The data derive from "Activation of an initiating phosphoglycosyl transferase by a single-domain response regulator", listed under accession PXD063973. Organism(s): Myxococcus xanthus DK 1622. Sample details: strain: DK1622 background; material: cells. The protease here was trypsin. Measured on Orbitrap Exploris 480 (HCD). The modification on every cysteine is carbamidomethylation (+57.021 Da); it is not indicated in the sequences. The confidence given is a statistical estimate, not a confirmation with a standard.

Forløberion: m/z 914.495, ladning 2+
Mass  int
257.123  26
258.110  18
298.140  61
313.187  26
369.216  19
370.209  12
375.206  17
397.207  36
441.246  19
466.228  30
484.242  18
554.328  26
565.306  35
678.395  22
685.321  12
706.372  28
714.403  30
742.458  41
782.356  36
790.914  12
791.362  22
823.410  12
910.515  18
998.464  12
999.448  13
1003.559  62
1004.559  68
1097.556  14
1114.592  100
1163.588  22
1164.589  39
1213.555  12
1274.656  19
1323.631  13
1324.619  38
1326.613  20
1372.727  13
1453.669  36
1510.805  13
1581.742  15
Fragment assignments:
714.40 y7
1274.66 y12
313.19 b3
441.25 b4
554.33 b5
1114.59 b10
706.37 b13++
1510.81 b14
1097.56 b10-NH3
298.14 int. PEA
370.21 int. IQQ
375.21 int. M[Oxidation]KV
397.21 int. VPEA
484.24 int. PEAVS
Proposed peptide: AIQQLGEM[Oxidation]KVPEAVSVL
Confidence: favoured
Alternative assignments: none found